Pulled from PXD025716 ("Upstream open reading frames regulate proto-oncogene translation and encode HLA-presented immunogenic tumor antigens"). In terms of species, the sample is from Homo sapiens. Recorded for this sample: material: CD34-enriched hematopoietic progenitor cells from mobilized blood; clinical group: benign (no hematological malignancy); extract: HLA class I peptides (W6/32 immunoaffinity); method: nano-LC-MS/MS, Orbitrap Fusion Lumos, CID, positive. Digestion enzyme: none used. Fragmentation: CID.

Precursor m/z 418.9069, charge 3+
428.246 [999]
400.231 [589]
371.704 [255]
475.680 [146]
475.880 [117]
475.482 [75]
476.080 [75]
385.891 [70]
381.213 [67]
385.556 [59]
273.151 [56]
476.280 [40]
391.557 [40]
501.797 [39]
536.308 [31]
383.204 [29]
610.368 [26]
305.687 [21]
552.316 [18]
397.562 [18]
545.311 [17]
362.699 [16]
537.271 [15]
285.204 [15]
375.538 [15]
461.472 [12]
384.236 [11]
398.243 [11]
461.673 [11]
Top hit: KRDLPNGRWL - probable
Theoretical neutral mass: 1253.6993 Da | Matched intensity: 67% | Bonds covered: 4 of 9 | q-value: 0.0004 | From protein: Titin (TTN, Q8WZ42) | Location: 22322-22331 | Precursor neutral mass: 1253.699 Da
Matched peaks: {"371.704": "y6²⁺", "428.246": "y7²⁺", "285.204": "b2", "400.231": "b3", "610.368": "b5", "305.687": "b5²⁺", "383.204": "b3-NH3"}